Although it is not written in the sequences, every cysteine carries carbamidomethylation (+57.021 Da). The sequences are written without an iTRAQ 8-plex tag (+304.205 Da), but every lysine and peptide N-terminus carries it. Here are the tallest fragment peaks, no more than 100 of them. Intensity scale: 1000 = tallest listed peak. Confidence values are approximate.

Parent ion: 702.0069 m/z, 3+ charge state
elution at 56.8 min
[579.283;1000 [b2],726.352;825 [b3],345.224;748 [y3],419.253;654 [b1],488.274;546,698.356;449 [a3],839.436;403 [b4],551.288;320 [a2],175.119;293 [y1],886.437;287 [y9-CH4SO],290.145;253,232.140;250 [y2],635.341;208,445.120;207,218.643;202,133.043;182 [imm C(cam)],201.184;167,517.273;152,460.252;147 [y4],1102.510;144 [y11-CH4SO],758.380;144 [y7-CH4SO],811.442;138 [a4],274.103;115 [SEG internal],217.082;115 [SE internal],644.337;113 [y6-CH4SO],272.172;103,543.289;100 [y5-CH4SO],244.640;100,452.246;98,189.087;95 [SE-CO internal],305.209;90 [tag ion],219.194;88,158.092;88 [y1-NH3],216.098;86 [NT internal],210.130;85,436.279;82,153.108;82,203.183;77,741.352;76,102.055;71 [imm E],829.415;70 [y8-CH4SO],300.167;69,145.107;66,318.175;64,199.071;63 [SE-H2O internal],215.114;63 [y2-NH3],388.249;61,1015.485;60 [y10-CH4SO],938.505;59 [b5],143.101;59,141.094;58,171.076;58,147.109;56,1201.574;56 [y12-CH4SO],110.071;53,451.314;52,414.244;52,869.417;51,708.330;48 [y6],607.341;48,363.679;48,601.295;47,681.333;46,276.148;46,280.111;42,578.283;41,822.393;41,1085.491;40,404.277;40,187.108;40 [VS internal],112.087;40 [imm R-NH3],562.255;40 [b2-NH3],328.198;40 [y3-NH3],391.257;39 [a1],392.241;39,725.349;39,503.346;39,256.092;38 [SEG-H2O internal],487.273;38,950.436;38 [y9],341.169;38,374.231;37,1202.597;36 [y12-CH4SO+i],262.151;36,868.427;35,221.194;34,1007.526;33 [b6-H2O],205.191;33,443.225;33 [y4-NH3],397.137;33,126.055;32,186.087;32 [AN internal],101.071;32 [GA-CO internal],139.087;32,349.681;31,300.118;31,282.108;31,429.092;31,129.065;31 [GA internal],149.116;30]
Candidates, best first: {"NCFIVSEGANTM[Oxidation]DIGR": "99%"}
PTMs: oxidation on M12
Error: -2.0 ppm
Share of listed intensity explained: 64%
Bond coverage: 11 of 15
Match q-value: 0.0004
From protein: 2-hydroxyacyl-CoA lyase 1 (Hacl1, Q8CHM7)
Neutral mass: 2102.999 Da

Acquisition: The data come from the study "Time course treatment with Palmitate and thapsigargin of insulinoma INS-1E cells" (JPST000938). This sample is of Rattus rattus origin. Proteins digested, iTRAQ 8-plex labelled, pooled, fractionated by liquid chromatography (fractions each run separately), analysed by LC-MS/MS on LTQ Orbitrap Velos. Experimental condition: material: INS-1E insulinoma cells; strain: INS-1E. For digestion, trypsin was used. Acquisition details: instrument LTQ Orbitrap Velos, fragmentation HCD.